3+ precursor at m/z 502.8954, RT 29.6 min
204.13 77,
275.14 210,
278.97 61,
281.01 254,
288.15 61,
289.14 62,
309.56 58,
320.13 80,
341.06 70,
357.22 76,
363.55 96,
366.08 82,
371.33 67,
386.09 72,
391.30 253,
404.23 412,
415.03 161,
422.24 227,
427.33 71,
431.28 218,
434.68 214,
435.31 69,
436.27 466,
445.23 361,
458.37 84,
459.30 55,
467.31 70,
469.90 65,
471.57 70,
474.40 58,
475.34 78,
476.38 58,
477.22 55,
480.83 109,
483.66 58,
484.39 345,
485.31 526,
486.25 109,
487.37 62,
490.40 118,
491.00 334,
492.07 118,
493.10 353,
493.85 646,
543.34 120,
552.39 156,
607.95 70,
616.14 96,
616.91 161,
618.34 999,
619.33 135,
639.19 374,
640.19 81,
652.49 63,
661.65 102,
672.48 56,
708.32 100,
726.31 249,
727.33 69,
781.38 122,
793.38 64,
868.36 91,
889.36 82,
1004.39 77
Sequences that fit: {"DGHTVESYDVEAGK": "99%"}
Modifications: none; Formula: C63H95N17O26; Calculated mass: 1505.6634 Da; Precursor mass error: +0.6 ppm; Cleavages seen: 7 of 13; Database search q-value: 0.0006; From protein: Putative multiple sugar transport system ATP-binding protein (SAMN02745229_01099, A0A1M5WP58)
Peak annotations: y2 = 204.13, y3 = 275.14, b6^2 = 320.13, b7^2 = 363.55, y7^2 = 391.30, y4 = 404.23, y8^2 = 434.68, b8-18^2 = 436.27, b8^2 = 445.23, y5-18 = 485.31, y9-18^2 = 490.40, b9-18^2 = 493.85, b10-18^2 = 543.34, b10^2 = 552.39, b11^2 = 616.91, y6 = 618.34, y6 isotope = 619.33, b6 = 639.19, b6 isotope = 640.19, b12^2 = 652.49, b7-18 = 708.32, b7 = 726.31, b7 isotope = 727.33, y7 = 781.38, y8 = 868.36, b8 = 889.36, b9 = 1004.39

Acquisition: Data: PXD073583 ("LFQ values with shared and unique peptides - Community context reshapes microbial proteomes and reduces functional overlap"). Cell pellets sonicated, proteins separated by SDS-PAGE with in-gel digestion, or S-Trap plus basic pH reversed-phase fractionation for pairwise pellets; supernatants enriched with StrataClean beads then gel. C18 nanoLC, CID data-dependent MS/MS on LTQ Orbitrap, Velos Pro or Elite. Proteolysis: trypsin. The spectra were recorded with CID fragmentation. Fragment masses are of low resolution, good to about 0.5 m/z.